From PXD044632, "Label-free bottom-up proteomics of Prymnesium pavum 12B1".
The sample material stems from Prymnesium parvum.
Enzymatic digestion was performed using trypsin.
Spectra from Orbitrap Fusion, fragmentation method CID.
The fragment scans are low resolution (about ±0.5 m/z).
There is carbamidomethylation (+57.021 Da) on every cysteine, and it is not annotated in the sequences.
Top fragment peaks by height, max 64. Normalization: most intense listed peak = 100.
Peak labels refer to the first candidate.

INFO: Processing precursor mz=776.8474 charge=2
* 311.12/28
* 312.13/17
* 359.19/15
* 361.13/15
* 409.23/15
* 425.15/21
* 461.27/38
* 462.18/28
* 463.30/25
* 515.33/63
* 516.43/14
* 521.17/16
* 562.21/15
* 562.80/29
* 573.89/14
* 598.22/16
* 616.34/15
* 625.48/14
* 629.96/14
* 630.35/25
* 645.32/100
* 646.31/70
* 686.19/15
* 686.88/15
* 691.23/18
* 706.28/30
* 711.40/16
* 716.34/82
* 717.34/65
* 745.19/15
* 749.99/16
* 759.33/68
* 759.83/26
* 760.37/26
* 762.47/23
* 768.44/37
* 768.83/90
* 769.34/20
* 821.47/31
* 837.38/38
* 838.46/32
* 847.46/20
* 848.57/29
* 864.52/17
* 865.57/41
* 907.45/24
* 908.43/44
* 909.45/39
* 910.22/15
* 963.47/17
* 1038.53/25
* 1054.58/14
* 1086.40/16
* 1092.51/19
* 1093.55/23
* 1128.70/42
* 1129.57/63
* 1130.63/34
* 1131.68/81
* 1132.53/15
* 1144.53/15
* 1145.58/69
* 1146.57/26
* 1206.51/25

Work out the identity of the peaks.
461.27 = y_4, 645.32 = y_6 +PS, 716.34 = y_7 +A, 847.46 = y_8 +M, 1128.70 = y_11 +PAL, 311.12 = b_2 +M(+15.99)Y, 425.15 = b_3 +N, 706.28 = b_6 +PAL, 837.38 = b_7 +M, 908.43 = b_8 +A, 1092.51 = b_10 +PS, 768.83 = parent-NH3^2

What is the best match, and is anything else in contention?
M(+15.99)YNPALMAPSPGCK
Certainty: 95%

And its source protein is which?
Malate dehydrogenase (AB1Y20_018325, A0AB34JRL4), residues 73 to 86.

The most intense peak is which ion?
At m/z 645.32: y_6, corresponding to the last 6 residues (PSPGCK), charge 1+.

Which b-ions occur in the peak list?
b2, b3, b6, b7, b8 and b10.

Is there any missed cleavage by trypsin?
No, none.